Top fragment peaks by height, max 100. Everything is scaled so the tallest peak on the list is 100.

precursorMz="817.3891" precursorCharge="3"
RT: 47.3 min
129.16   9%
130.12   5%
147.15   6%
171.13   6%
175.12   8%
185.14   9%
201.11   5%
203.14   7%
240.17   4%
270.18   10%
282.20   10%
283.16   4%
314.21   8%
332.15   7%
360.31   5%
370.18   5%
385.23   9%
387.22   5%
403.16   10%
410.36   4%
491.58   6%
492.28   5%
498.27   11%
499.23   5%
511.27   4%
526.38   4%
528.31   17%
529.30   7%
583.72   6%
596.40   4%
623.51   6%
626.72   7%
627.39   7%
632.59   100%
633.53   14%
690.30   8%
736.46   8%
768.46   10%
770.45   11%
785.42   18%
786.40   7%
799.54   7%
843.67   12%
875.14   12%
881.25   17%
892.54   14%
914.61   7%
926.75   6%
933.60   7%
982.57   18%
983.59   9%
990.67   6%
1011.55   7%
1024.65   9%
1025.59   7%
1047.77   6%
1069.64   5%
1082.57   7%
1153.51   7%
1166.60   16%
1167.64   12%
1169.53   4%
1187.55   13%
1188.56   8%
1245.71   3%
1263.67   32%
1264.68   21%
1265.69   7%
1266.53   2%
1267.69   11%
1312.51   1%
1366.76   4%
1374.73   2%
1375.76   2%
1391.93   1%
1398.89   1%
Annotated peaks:
147.15,y(1) +K
360.31,y(3) +NV
528.31,y(5) +PA
770.45,y(7) +EL
982.57,y(9) +PD
1069.64,y(10) +S
1166.60,y(11) +P
1263.67,y(12) +P
632.59,y(12)^2+
881.25,y(17)^2+
1024.65,y(20)^2+ +PCS
203.14,b(2) +TT
332.15,b(3) +E
403.16,b(4) +A
690.30,b(7) +PCS
1187.55,b(12)
129.16,y(1)-H2O
511.27,y(5)-NH3
1374.73,y(13)-NH3
185.14,b(2)-H2O
314.21,b(3)-H2O
1169.53,b(12)-H2O
175.12,a(2)
529.30,y(5) iso1
983.59,y(9) iso1
1167.64,y(11) iso1
1188.56,b(12) iso1
1264.68,y(12) iso1
1375.76,y(13)-NH3 iso1
First choice: TTEAPCSPGSQQPPSPDELPANVK
Estimated confidence: 99%
Chemical formula: C103H164N28O39S; Precursor error: +1.0 ppm; Backbone bonds with an ion: 12 of 23; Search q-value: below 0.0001; Protein match: Isoform 1 of Protein scribble homolog (Scrib, Q80U72-1); Organism: Mus musculus; Residues whose order the peaks leave open: P5-S7, P8-Q12, P16-D17, E18-L19, P20-A21, N22-V23

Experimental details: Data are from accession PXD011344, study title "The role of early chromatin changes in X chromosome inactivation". The sample was obtained from Mus musculus. Digestion protease: trypsin. The mass spectrometer used was Orbitrap Fusion, with HCD as the fragmentation method. MS2 resolution: low (0.5 m/z tolerance).